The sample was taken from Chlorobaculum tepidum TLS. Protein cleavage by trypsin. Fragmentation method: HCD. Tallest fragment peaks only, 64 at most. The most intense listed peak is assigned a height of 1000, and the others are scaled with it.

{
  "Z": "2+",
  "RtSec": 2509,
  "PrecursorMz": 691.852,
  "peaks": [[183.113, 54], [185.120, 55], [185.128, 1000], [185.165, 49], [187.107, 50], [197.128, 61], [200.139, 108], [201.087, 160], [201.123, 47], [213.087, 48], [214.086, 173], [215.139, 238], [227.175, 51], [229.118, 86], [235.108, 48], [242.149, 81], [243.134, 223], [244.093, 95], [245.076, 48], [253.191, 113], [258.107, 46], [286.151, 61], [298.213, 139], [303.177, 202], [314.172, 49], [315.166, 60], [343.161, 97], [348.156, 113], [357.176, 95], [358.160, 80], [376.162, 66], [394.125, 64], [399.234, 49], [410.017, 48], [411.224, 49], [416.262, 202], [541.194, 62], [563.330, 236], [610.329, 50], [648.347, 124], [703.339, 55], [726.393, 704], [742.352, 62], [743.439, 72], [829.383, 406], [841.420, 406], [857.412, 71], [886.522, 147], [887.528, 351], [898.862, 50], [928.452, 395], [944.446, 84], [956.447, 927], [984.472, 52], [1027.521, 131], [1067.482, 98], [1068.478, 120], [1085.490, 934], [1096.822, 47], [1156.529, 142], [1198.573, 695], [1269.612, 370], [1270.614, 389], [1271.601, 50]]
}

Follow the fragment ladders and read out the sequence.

For the precursor at m/z 691.852 in charge state 2+, the neutral mass is 1381.689 Da.

y series, read from the C-terminus, beginning at water plus a proton (19.018):
y2 303.177: +284.159 = a gap, perhaps Q + R
y3 416.262: +113.085 = L/I
y4 563.330: +147.068 = F
y5 726.393: +163.063 = Y
y6 841.420: +115.027 = D
y7 956.447: +115.027 = D
y8 1085.490: +129.043 = E
y9 1198.573: +113.083 = L/I
y10 1269.612: +71.039 = A
Step from the final y ion to the whole peptide (MH+): 113.08 = L/I

Reading from the N-terminal end, the b series starts at a proton (1.007):
b2 185.128: +184.121 = a gap, perhaps A + L/I
b3 298.213: +113.085 = L/I

Partial sequence: LALEDDYFL{284.159}. I and L are not distinguished.

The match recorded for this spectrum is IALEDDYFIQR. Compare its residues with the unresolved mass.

284.159 Da is QR, whose residues add up to 284.160.
Whole peptide: calculated 1381.688 Da, measured 1381.689.

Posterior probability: 0.99
Assigned peaks: 185.128 b2 | 1085.490 y8 | 956.447 y7 | 726.393 y5 | 1198.573 y9 | 841.420 y6 | 1270.614 y10 iso1 | 1269.612 y10 | 215.139 int. LE-CO | 563.330 y4 | 243.134 int. LE | 303.177 y2 | 416.262 y3 | 298.213 b3 | 1068.478 y8-H2O iso1 | 1067.482 y8-H2O | 242.149 int. IQ | 358.160 int. LED | 394.125 int. DDY | 541.194 int. DDYF | 286.151 y2-NH3 | 399.234 y3-NH3 | 314.172 int. ALE | 245.076 int. ED